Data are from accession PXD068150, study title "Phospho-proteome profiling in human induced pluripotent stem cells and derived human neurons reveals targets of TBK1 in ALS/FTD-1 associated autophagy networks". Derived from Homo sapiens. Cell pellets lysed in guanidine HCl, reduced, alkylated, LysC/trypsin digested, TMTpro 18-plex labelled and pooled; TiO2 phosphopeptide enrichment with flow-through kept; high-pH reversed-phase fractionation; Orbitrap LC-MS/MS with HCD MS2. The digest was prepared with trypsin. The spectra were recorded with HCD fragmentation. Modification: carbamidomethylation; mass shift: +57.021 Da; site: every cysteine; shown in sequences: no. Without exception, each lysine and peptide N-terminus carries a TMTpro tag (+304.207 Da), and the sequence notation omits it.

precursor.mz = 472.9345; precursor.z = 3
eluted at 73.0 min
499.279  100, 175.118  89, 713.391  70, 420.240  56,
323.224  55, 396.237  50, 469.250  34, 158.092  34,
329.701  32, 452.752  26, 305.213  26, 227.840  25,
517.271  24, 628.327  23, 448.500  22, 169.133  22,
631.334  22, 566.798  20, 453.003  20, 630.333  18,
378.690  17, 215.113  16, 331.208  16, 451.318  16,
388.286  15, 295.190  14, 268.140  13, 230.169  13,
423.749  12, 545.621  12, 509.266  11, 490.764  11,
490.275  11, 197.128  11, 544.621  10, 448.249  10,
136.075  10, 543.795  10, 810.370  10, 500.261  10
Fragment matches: 175.118 y1, 331.208 y3, 517.271 y5, 713.391 y7, 499.279 y9^2+, 420.240 b1, 543.795 b7^2+, 158.092 y1-17, 215.113 y2-17, 490.275 y9-18^2+, 490.764 y9-17^2+, 169.133 internal PV-28, 197.128 internal PV, 305.213 cleaved tag
Rank 1: DQRPVGEVGR (99%)
Mods: only the fixed ones
Chemical formula: C53[13C]7H102N18[15N]2O19
Calculated mass: 1415.7806 Da
Error: +0.8 ppm
Share of listed intensity explained: 49%
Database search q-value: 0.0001
Order not fixed by the main ion series: Q2-R3, P4-V5, G6-E7, V8-G9